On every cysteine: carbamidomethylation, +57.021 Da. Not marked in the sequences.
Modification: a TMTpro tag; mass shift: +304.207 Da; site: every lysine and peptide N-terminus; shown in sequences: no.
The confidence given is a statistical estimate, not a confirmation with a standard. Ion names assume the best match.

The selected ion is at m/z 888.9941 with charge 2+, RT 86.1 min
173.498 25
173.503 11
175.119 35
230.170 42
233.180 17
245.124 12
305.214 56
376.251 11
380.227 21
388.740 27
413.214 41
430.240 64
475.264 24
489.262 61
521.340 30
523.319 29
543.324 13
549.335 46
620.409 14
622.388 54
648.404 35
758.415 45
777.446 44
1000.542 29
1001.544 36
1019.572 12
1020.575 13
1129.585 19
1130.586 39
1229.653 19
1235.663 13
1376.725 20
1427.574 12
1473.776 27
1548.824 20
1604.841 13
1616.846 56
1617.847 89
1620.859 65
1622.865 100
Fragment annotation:
175.119,y1
245.124,y2-NH3
305.214,whole tag
413.214,y4-NH3
430.240,y4
521.340,a2
543.324,y5
549.335,b2
620.409,a3
648.404,b3
758.415,y7
777.446,b4
1000.542,y9
1001.544,y9+i
1019.572,b6
1020.575,b6+i
1129.585,y10
Likeliest peptide: PFVELETNLPASR - 0.99
Molecular formula: C74[13C]7H130N18[15N]2O24
Calculated monoisotopic mass: 1775.9742 Da
Error: -0.3 ppm
Matched intensity: 41%
Source protein: D-dopachrome decarboxylase (Ddt, P80254)
Protein's organism: Rattus norvegicus
Residues whose order the peaks leave open: P1-F2, L5-E6, T7-N8, P10-S12

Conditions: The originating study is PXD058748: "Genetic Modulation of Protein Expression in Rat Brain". The sample material stems from Rattus norvegicus. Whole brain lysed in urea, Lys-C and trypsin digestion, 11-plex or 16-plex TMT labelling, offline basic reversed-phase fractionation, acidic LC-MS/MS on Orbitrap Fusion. The sample: material: whole brain. Peptides were produced with trypsin as the protease. Mass spectrometer Orbitrap Fusion, fragmentation HCD.